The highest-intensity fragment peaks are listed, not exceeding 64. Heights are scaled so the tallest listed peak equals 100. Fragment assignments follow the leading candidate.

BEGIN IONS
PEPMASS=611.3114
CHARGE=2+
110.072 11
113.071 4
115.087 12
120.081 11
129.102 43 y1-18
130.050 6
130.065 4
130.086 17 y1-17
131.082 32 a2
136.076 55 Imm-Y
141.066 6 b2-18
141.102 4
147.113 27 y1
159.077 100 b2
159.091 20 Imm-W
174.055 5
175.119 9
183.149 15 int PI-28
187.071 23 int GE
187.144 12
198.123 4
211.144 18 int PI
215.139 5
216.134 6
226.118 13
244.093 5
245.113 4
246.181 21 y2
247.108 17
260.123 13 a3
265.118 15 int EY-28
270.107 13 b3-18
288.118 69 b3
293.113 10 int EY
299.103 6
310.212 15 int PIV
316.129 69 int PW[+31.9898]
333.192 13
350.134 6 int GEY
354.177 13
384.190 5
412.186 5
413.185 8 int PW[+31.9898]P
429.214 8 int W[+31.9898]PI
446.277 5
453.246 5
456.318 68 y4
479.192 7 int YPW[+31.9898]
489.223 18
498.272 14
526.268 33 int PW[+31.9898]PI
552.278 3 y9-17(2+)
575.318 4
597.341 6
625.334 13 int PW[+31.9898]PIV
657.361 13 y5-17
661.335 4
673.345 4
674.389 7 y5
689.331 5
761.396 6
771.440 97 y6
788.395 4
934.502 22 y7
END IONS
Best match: TGEYPW[+31.9898]PIVK, fairly high
Chemical formula: C58H84N12O17; Mass error: +0.4 ppm; Intensity explained: 78%; Bond coverage: 7 of 9; Observed mass: 1220.608 Da

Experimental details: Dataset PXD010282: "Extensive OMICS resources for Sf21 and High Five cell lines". The study's record names Spodoptera frugiperda and Trichoplusia ni. Sample details: strain: Sf21; material: cells; extract: tryptic peptides, high pH reversed-phase prefractionated; method: MaxQuant Andromeda peak list, HCD FTMS. The enzyme used for digestion was trypsin. Processing: isotope clusters collapsed and converted to charge 1; other peaks left as measured.